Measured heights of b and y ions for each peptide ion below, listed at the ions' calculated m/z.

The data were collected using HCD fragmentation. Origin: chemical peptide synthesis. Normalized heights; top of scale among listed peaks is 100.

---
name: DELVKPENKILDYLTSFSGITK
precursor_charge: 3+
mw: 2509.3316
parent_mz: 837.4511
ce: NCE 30
peakList:
- [147.113, 11, "y1"]
- [245.077, 78, "b2"]
- [248.160, 18, "y2"]
- [358.161, 100, "b3"]
- [361.245, 3, "y3"]
- [418.266, 8, "y4"]
- [457.229, 35, "b4"]
- [505.298, 12, "y5"]
- [527.282, 5, "b9(2+)"]
- [583.824, 26, "b10(2+)"]
- [585.324, 4, "b5"]
- [640.366, 15, "b11(2+)"]
- [652.366, 9, "y6"]
- [697.880, 17, "b12(2+)"]
- [739.398, 31, "y7"]
- [779.412, 9, "b13(2+)"]
- [793.445, 4, "y14(2+)"]
- [811.420, 8, "b7"]
- [835.954, 5, "b14(2+)"]
- [840.446, 65, "y8"]
- [886.477, 4, "b15(2+)"]
- [925.463, 7, "b8"]
- [953.530, 32, "y9"]
- [963.515, 28, "y17(2+)"]
- [1027.562, 21, "y18(2+)"]
- [1053.557, 14, "b9"]
- [1077.096, 7, "y19(2+)"]
- [1116.594, 26, "y10"]
- [1133.638, 3, "y20(2+)"]
- [1166.642, 3, "b10"]
- [1231.620, 30, "y11"]
- [1344.705, 35, "y12"]
- [1457.789, 6, "y13"]

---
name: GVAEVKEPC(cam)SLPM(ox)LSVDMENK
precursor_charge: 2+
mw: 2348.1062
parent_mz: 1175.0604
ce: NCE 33
peakList:
- [147.113, 4, "y1"]
- [157.097, 6, "b2"]
- [228.134, 29, "b3"]
- [261.156, 22, "y2"]
- [357.177, 71, "b4"]
- [390.198, 7, "y3"]
- [456.245, 34, "b5"]
- [521.239, 7, "y4"]
- [584.340, 6, "b6"]
- [636.266, 6, "y5"]
- [713.383, 100, "b7"]
- [822.366, 4, "y7"]
- [935.450, 4, "y8"]
- [1170.582, 15, "b11"]
- [1179.538, 34, "y10"]

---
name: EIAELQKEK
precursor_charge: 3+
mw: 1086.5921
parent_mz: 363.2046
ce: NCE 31
peakList:
- [147.113, 28, "y1"]
- [202.629, 1, "y3(2+)"]
- [243.134, 4, "b2"]
- [266.658, 3, "y4(2+)"]
- [276.155, 31, "y2"]
- [314.171, 8, "b3"]
- [323.200, 36, "y5(2+)"]
- [387.721, 18, "y6(2+)"]
- [404.250, 62, "y3"]
- [423.240, 57, "y7(2+)"]
- [532.309, 50, "y4"]
- [645.393, 100, "y5"]
- [774.436, 22, "y6"]
- [845.473, 5, "y7"]

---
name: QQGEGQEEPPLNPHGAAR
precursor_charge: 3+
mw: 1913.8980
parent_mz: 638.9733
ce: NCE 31
peakList:
- [175.119, 5, "y1"]
- [256.140, 6, "y5(2+)"]
- [257.124, 6, "b2"]
- [304.667, 10, "y6(2+)"]
- [361.688, 3, "y7(2+)"]
- [374.215, 5, "y4"]
- [466.757, 7, "y9(2+)"]
- [515.283, 100, "y10(2+)"]
- [579.804, 3, "y11(2+)"]
- [608.326, 22, "y6"]
- [628.269, 2, "b6"]
- [644.326, 3, "y12(2+)"]
- [722.369, 8, "y7"]
- [736.866, 4, "y14(2+)"]
- [829.898, 4, "y16(2+)"]
- [886.354, 5, "b8"]
- [932.506, 9, "y9"]
- [1029.559, 14, "y10"]